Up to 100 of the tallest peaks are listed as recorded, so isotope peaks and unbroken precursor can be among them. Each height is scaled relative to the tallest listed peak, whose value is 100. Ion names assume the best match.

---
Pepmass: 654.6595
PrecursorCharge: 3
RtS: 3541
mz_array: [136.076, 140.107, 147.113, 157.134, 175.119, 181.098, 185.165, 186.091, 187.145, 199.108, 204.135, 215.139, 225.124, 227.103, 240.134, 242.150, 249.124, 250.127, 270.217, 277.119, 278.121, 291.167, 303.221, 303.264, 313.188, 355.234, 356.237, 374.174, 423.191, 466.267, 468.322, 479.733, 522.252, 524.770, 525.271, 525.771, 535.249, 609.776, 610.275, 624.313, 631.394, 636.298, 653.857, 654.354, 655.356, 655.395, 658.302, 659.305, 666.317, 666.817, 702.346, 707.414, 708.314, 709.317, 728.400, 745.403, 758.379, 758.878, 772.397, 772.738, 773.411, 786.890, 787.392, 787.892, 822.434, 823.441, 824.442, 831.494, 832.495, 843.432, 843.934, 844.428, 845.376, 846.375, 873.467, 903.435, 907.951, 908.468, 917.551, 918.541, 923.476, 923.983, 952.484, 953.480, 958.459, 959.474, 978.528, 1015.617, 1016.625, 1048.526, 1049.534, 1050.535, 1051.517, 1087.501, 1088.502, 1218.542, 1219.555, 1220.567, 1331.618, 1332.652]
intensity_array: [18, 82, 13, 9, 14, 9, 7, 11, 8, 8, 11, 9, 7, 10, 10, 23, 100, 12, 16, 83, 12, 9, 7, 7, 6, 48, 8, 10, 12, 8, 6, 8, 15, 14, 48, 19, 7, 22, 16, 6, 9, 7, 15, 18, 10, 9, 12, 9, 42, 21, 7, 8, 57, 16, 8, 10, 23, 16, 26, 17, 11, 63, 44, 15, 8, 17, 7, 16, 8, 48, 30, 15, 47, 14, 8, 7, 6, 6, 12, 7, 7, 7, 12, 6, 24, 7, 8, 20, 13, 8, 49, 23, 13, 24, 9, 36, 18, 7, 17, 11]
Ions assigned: 147.113 -> y1; 204.135 -> y2; 291.167 -> y3; 522.252 -> y6; 708.314 -> y8; 845.376 -> y9; 423.191 -> y9++; 958.459 -> y10; 479.733 -> y10++; 1087.501 -> y11; 1218.542 -> y12; 609.776 -> y12++; 1331.618 -> y13; 666.317 -> y13++; 758.379 -> y14++; 786.890 -> y15++; 843.432 -> y16++; 907.951 -> y17++; 277.119 -> b2; 535.249 -> y11-H2O++; 249.124 -> a2; 242.150 -> internal GK(prop); 355.234 -> internal LGK(prop); 374.174 -> internal LME; 468.322 -> internal LGK(prop)L; 250.127 -> a2 isotope; 278.121 -> b2 isotope; 356.237 -> internal LGK(prop) isotope; 610.275 -> y12++ isotope; 666.817 -> y13++ isotope; 709.317 -> y8 isotope; 758.878 -> y14++ isotope; 787.392 -> y15++ isotope; 787.892 -> y15++ 2nd isotope; 843.934 -> y16++ isotope; 846.375 -> y9 isotope; 1088.502 -> y11 isotope; 1219.555 -> y12 isotope; 1220.567 -> y12 2nd isotope
Possible identities:
* FELGK(prop)LMELHGEGSSSGK: 90%
Modifications: propionylation on K5; Monoisotopic mass: 1960.9564 Da; Mass error: +0.1 ppm; Backbone bonds with an ion: 14 of 17; Protein match: Small ribosomal subunit protein eS1 (RPS3A, P61247)

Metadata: Biological source: Homo sapiens. Sample details: strain: U2OS; material: cells (histone gel bands from total extract). Peptides were generated by digestion with trypsin. Data were collected with HCD fragmentation on Q Exactive HF.